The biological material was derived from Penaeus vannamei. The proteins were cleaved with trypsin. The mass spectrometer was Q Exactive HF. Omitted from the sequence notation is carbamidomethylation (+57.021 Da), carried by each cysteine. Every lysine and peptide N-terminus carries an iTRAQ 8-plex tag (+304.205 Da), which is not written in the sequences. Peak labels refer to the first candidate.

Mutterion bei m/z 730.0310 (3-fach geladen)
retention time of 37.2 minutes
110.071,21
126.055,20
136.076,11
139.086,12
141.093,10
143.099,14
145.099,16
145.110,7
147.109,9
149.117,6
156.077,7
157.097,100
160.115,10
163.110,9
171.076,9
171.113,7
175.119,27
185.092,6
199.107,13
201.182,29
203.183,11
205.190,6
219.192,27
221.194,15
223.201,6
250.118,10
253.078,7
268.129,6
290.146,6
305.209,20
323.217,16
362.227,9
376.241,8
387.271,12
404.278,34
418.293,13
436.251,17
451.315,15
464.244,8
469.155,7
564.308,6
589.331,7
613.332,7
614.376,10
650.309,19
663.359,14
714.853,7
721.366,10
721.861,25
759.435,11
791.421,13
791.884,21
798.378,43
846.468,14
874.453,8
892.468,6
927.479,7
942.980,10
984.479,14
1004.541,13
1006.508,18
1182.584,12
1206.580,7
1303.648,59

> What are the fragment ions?
y1 +R (175.119), y6 (798.378), y8 +SV (984.479), y10 +PT (1182.584), b1 +V (404.278), b4 +SGD (663.359), b5 +Q (791.421), b6 +T (892.468), b7 +N (1006.508), b6-H2O (874.453), immonium Y (136.076)

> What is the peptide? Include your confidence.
{"VSGDQTNPTSVPSFYER": "99%"}